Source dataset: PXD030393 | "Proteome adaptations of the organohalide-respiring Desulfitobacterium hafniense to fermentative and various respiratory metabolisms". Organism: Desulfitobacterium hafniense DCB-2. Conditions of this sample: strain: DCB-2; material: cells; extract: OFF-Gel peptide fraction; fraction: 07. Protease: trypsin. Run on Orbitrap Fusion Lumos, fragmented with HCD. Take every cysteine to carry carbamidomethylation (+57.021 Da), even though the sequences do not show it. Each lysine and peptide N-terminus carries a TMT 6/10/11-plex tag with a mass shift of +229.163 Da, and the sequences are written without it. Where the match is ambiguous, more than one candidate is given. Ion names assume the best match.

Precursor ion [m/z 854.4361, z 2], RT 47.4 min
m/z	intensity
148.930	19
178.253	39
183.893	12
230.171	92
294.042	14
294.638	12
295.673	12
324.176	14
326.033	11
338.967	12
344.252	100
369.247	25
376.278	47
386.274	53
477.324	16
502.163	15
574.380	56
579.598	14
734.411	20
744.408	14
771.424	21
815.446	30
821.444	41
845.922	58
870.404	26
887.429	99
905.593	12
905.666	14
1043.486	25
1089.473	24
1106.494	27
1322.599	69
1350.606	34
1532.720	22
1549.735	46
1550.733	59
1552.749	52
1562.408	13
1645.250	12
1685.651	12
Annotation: 376.278 [y1+ +K], 477.324 [y2+ +T], 574.380 [y3+ +P], 734.411 [y4+ +C], 821.444 [y5+ +S], 1322.599 [y9+], 386.274 [b1+ +R], 887.429 [b5+], 870.404 [b5-NH3+], 845.922 [prec-NH3++], 502.163 [int PCED], 230.171 [cleaved tag]
Likeliest peptide: RPCEDSCPTK
Match confidence: confident
Elemental formula: C64[13C]8H120N18[15N]2O23S2
Intensity explained: 46%
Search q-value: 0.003
Taxon: Desulfitobacterium hafniense